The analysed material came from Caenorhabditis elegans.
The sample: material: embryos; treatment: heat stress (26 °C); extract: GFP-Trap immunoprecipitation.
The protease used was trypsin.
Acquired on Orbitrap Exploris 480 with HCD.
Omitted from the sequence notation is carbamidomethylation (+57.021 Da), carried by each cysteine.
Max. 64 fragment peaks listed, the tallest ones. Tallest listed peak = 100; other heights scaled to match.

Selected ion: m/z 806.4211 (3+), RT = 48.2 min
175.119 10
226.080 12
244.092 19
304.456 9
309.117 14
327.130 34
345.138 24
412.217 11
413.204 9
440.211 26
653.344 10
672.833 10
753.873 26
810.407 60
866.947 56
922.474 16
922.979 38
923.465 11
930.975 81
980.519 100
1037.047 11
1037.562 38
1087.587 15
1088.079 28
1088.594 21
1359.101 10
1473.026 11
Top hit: ENTIVQLLSDDVSRPGAVHGGPR (strong, 90%)
Modified residues: none
Formula: C102H169N33O35
Intensity explained: 69%
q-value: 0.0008
From protein: Exocyst component Exo84 C-terminal domain-containing protein (exoc-8, Q95Q35)
Location: 351-373
Protein's organism: Caenorhabditis elegans
Precursor neutral mass: 2416.241 Da
Interpreted peaks: y1 = 175.12, b2-H2O = 226.08, b2 = 244.09, b3-H2O = 327.13, b3 = 345.14, b4-H2O = 440.21, y15^2 = 753.87, y16^2 = 810.41, y17^2 = 866.95, y18-NH3^2 = 922.47, y18^2 = 930.98, y19^2 = 980.52, y20^2 = 1037.05, y21^2 = 1087.59